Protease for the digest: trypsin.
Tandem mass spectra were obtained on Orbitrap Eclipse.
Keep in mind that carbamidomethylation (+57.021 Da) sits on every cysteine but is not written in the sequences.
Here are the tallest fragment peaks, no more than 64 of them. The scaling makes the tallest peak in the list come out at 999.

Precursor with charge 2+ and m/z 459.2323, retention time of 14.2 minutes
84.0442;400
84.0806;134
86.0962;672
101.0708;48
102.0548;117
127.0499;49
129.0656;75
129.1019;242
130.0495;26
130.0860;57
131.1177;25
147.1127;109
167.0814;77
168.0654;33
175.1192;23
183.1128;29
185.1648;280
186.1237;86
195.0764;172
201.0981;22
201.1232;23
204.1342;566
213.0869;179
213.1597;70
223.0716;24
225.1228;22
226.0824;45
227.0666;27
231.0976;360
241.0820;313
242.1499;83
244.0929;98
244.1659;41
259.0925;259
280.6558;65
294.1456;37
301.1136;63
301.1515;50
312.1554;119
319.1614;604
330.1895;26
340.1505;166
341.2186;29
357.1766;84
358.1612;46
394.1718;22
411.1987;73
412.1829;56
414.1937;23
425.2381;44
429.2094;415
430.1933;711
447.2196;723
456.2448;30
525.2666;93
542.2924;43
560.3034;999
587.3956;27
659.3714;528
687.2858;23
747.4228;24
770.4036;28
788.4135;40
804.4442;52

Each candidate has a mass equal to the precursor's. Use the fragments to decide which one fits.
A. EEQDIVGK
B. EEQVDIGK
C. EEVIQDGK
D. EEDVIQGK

Select C (EEVIQDGK). Matched b and y ions: 6 for A, 6 for B, 11 for C and 6 for D.

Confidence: 0.99
Fragment matches: 84.0442 is imm E-H2O, 84.0806 is imm K-NH3, 86.0962 is imm L/I, 101.0708 is imm Q, 102.0548 is a(1), 129.1019 is y(1)-H2O, 130.0860 is y(1)-NH3, 147.1127 is y(1), 185.1648 is internal VI-CO, 186.1237 is y(2)-H2O, 204.1342 is y(2), 213.1597 is internal VI, 231.0976 is a(2), 241.0820 is b(2)-H2O, 242.1499 is internal IQ, 244.0929 is internal QD, 259.0925 is b(2), 280.6558 is y(5)++, 301.1136 is internal QDG, 301.1515 is y(3)-H2O, 319.1614 is y(3), 330.1895 is y(6)++, 340.1505 is b(3)-H2O, 341.2186 is internal VIQ, 357.1766 is internal IQD, 358.1612 is b(3), 429.2094 is y(4)-H2O, 430.1933 is y(4)-NH3, 447.2196 is y(4), 456.2448 is internal VIQD, 542.2924 is y(5)-H2O, 560.3034 is y(5), 659.3714 is y(6), 770.4036 is y(7)-H2O, 788.4135 is y(7)